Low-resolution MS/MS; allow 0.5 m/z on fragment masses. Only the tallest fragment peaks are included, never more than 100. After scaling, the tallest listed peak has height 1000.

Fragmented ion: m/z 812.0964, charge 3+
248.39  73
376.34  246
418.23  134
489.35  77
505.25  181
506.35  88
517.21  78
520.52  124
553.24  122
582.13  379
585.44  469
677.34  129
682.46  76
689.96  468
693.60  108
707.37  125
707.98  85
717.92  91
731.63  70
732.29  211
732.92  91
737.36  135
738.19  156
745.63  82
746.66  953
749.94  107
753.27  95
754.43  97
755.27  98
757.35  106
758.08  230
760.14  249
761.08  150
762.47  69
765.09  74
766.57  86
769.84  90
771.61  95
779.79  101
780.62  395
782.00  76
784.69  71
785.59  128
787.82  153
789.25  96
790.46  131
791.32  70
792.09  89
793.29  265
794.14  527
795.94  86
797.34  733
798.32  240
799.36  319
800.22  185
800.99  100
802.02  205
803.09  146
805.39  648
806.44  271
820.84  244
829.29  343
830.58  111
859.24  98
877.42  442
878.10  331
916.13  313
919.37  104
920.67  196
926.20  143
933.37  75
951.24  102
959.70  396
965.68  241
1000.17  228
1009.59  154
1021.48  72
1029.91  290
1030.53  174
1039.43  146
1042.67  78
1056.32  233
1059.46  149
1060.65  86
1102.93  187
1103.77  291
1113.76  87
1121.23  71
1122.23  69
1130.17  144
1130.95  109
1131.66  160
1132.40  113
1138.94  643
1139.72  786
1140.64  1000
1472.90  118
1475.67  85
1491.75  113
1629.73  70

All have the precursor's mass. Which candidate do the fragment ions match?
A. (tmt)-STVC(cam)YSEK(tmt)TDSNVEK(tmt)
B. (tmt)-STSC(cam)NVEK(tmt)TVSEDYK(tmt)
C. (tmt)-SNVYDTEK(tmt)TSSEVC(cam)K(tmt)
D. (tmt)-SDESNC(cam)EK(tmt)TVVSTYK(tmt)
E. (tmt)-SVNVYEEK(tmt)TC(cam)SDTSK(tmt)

Which one? A, (tmt)-STVC(cam)YSEK(tmt)TDSNVEK(tmt).

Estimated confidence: 0.99
Matched peaks: 376.34 y(1)+; 418.23 b(2)+; 489.35 a(3)+; 505.25 y(2)+; 517.21 b(3)+; 677.34 b(4)+; 689.96 y(8)++; 707.37 b(8)++; 754.43 y(9)++; 758.08 b(9)++; 805.39 y(5)+; 806.44 y(5)+ M+1; 859.24 b(11)++; 916.13 b(12)++; 920.67 y(6)+; 959.70 y(12)++; 965.68 b(13)++; 1021.48 y(7)+; 1029.91 b(14)++; 1056.32 b(7)+; 1059.46 y(14)++; 1629.73 b(10)+